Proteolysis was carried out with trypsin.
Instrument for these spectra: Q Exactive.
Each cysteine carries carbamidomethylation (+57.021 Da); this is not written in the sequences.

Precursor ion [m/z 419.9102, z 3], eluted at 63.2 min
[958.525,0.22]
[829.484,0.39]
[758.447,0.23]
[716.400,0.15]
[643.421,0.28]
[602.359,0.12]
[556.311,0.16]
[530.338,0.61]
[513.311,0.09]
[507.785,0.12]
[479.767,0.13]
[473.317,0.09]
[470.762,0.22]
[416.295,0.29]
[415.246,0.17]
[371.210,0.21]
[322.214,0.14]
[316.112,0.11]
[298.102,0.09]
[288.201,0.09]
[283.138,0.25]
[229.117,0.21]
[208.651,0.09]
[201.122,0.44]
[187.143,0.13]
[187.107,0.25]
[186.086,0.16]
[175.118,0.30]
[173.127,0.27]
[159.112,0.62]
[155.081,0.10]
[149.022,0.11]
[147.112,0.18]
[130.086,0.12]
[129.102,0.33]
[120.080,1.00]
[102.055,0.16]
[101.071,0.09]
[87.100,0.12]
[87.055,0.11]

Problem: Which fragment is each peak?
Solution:
175.118 y1 +R
416.295 y3 +LK
208.651 y3++
473.317 y4 +G
530.338 y5 +G
643.421 y6 +I
322.214 y6++
758.447 y7 +D
829.484 y8 +A
415.246 y8++
958.525 y9 +E
479.767 y9++
201.122 b2 +LS
513.311 y5-NH3
470.762 y9-H2O++
173.127 a2
159.112 SV-CO internal
187.107 SV internal
229.117 VE internal
298.102 EAD-H2O internal
316.112 EAD internal
102.055 E immonium

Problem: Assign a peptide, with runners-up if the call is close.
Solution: LSVEADIGGLKR [firm]